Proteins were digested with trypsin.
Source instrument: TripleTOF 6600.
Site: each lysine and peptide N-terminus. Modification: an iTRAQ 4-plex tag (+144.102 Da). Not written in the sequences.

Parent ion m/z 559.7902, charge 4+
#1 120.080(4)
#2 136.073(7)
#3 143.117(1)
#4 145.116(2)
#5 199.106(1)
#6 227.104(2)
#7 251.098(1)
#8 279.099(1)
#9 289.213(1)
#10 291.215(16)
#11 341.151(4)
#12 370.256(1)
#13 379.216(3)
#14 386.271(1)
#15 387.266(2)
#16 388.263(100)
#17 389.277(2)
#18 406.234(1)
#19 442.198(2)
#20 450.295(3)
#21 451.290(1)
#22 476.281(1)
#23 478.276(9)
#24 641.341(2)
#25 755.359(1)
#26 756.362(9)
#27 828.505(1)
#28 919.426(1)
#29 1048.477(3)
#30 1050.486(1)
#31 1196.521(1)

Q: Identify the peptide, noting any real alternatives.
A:
- YAVYDYEFLTPENVPK (99%)

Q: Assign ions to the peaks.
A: immonium F (120.08); immonium Y (136.07); TP internal (199.11); PE internal (227.10); YD-28 internal (251.10); YD internal (279.10); y1 (291.22); PEN internal (341.15); y2-18 (370.26); b2 (379.22); y2 (388.26); TPEN internal (442.20); a3 (450.30); b3 (478.28); b4 (641.34); b5 (756.36); b6 (919.43); b7 (1048.48)

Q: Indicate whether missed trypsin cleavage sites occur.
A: No site was missed.

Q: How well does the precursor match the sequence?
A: The m/z should be 559.7909 in theory, so the error is -1.2 ppm.

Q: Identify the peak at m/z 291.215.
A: It is y1 at m/z 291.215: the last residue (K), charge 1+.